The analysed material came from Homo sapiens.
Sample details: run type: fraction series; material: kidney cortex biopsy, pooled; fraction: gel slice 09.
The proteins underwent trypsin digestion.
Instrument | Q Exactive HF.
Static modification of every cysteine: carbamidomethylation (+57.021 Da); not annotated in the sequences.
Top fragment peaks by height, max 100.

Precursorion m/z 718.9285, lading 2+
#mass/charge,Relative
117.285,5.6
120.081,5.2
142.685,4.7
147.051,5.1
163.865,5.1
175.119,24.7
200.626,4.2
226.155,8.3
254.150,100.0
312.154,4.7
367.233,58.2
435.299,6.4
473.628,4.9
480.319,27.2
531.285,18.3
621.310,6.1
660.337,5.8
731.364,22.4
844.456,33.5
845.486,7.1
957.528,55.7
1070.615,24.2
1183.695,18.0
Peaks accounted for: y1 (175.119); y5 (531.285); y6 (660.337); y7 (731.364); y8 (844.456); y9 (957.528); y10 (1070.615); y11 (1183.695); b2 (254.150); b3 (367.233); b4 (480.319); a2 (226.155)
Best candidate: [Delta:H(2)C(2)]-LNIIIIAEGAIDR [85%]
Mods: an acetaldehyde adduct on the N-terminus; Calculated mass: 1435.8399 Da; Intensity explained: 87%; Cleavages seen: 8 of 12; From protein: ATP-dependent 6-phosphofructokinase, liver type (PFKL, P17858); Position in protein: 257-269; Taxon: Homo sapiens; Precursor neutral mass: 1435.842 Da